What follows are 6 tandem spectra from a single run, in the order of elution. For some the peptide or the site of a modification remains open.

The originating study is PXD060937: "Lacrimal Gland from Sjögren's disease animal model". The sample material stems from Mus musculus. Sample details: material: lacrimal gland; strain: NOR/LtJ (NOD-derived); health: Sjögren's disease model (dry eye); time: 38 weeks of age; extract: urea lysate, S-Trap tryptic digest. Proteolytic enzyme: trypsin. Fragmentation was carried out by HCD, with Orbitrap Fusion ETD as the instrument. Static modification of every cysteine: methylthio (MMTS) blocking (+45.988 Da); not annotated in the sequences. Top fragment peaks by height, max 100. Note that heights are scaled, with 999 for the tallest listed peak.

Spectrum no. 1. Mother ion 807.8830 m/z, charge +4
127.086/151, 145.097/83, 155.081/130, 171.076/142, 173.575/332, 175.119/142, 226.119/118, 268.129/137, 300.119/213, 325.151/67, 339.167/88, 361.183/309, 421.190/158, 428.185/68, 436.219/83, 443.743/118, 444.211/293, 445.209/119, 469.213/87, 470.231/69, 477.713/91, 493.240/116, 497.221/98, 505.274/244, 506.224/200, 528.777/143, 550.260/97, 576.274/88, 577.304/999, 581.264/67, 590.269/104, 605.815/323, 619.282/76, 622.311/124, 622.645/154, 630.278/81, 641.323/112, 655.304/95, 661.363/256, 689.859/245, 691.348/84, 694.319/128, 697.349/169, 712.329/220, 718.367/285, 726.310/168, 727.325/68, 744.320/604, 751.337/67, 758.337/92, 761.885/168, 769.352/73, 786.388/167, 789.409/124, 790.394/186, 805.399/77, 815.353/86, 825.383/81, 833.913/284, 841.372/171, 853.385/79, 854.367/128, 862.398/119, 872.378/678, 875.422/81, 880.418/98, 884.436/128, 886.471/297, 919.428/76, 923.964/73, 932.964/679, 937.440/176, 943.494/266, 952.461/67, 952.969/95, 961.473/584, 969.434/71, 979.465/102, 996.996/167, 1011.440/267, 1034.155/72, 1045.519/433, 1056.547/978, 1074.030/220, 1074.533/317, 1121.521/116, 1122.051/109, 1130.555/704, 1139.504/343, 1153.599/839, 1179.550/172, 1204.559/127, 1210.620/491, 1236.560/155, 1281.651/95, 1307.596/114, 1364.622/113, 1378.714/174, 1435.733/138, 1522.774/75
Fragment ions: no ion series assigned
Best match: unidentified

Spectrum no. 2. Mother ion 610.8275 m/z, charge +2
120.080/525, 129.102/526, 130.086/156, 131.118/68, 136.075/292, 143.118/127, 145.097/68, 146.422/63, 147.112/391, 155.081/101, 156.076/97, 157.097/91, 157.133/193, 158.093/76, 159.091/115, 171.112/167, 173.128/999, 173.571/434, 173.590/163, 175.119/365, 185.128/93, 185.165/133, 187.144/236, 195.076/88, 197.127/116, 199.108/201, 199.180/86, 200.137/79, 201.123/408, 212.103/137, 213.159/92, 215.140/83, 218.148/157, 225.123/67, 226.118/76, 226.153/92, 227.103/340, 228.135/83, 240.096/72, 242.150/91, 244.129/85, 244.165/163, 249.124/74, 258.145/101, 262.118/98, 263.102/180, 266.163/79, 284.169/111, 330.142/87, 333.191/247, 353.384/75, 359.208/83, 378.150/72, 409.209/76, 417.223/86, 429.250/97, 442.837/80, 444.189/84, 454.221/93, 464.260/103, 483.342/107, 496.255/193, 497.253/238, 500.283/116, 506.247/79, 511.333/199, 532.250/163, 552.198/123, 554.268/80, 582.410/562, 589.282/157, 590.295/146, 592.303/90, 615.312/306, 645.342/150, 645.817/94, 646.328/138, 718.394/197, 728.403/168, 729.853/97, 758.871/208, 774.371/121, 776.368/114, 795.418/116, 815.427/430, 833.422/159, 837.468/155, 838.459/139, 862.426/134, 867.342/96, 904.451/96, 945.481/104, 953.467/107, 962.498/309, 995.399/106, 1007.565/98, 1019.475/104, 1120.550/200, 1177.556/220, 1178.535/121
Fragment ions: no ion series assigned
Best match: no confident match

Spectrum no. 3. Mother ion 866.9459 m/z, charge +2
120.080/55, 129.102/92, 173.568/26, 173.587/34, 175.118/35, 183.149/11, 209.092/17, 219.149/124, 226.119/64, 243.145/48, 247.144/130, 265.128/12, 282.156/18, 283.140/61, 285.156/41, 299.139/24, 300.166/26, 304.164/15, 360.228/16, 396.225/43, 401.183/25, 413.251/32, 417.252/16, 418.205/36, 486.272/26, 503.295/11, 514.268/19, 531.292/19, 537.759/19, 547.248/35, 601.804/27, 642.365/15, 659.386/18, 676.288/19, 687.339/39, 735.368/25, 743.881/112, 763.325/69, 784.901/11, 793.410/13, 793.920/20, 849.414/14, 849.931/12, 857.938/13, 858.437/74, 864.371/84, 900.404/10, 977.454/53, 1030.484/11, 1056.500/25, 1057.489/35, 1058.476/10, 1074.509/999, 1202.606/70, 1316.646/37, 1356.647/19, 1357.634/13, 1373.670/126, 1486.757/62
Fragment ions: no ion series assigned
Best match: unidentified

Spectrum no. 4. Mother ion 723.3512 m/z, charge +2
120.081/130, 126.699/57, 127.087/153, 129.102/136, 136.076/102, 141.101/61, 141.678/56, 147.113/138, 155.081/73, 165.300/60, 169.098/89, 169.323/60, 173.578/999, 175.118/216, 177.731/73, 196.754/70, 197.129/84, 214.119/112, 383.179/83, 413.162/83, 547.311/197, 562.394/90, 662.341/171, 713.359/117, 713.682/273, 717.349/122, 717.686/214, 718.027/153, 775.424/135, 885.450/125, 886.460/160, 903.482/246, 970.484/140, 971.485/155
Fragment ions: no ion series assigned
Best match: no reliable match

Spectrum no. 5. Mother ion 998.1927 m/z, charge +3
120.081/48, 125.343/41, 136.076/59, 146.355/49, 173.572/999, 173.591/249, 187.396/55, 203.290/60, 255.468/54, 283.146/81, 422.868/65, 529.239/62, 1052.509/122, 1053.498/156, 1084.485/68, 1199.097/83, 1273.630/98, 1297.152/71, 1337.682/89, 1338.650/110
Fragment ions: no ion series assigned
Best match: unassigned

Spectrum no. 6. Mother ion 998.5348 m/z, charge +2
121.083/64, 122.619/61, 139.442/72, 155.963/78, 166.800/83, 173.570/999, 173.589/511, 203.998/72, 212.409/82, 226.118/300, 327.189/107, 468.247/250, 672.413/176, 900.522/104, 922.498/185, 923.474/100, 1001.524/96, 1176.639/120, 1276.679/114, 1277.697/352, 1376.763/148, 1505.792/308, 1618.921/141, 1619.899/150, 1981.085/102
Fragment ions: no ion series assigned
Best match: unidentified